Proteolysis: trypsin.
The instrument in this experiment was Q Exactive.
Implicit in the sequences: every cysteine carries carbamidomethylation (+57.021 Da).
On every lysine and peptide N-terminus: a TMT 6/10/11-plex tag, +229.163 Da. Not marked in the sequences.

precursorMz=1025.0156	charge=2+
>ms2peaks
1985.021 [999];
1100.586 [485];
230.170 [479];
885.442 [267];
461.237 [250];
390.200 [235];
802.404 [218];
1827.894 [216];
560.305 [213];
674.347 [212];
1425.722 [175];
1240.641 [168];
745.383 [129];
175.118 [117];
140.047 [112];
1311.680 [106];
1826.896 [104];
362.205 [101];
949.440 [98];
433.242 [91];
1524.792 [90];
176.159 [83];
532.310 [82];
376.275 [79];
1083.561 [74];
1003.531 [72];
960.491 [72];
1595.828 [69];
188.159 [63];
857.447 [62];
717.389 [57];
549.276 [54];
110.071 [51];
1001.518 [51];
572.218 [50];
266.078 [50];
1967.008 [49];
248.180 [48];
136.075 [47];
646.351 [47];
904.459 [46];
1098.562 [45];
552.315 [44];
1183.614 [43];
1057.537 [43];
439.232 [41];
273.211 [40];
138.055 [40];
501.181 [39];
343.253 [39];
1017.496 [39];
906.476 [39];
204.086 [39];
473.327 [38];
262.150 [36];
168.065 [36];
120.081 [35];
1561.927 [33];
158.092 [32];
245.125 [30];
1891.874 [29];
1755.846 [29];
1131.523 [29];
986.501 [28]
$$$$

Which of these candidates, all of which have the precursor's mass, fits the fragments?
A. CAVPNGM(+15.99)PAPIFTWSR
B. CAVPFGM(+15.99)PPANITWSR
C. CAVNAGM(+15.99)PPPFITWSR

Pick C, CAVNAGM(+15.99)PPPFITWSR.

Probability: 99%
Explained peaks:
ion	m/z
imm(F)	120.081
y1-NH3	158.092
y1	175.118
whole tag	230.170
y2-NH3	245.125
y2	262.150
a1	362.205
b1	390.200
a2	433.242
int(PPPF)	439.232
b2	461.237
a3	532.310
y4	549.276
int(PPPFI)	552.315
b3	560.305
a4	646.351
b4	674.347
a5	717.389
b5	745.383
b6	802.404
b7-CH4SO	885.442
y7	906.476
b7	949.440
y8-NH3	986.501
y8	1003.531
y9-NH3	1083.561
y9	1100.586
y10-CH4SO	1183.614
y11-CH4SO	1240.641
y12-CH4SO	1311.680
y13-CH4SO	1425.722
y14-CH4SO	1524.792
y15-CH4SO	1595.828